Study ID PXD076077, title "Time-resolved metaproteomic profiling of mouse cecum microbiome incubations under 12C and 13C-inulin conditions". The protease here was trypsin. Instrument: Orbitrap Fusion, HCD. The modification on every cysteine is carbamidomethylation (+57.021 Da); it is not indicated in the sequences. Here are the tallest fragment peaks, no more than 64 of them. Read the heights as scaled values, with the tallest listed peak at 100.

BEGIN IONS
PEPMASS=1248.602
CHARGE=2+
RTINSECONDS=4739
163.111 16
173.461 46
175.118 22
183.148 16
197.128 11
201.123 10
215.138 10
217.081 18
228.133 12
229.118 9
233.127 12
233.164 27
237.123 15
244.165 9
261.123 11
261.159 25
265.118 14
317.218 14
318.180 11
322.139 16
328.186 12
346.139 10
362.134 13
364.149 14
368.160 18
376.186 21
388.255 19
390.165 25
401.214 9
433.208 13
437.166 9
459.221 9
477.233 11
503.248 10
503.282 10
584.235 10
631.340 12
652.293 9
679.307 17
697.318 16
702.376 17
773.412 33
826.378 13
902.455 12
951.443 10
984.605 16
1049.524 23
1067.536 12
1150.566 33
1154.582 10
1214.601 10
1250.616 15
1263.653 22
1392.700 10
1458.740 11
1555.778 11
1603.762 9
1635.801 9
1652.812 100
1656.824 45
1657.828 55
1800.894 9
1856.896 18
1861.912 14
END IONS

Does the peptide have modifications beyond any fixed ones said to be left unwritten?
None to report.

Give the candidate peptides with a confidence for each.
* LFDTYGFPYELTFEAAQDAGLK: 0.99

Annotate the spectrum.
1652.812 y(15) | 773.412 y(8) | 1150.566 y(11) | 233.164 a(2) | 261.159 b(2) | 390.165 internal PYE | 1049.524 y(10) | 1263.653 y(12) | 376.186 b(3) | 388.255 y(4) | 368.160 internal YGF | 1856.896 y(17) | 217.081 internal DT | 702.376 y(7) | 679.307 b(6)-H2O | 697.318 b(6) | 322.139 internal TYG | 237.123 internal TY-CO | 265.118 internal TY | 364.149 internal FDT | 317.218 y(3) | 826.378 b(7)-H2O | 233.127 internal PY-CO | 902.455 y(9) | 631.340 y(6) | 477.233 b(4) | 197.128 internal LT-H2O | 261.123 internal PY | 215.138 internal LT | 1392.700 y(13) | 346.139 internal FDT-H2O | 503.248 internal PYEL | 503.282 y(5) | 437.166 internal DTYG | 459.221 b(4)-H2O

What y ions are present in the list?
y3, y4, y5, y6, y7, y8, y9, y10, y11, y12, y13, y15 and y17.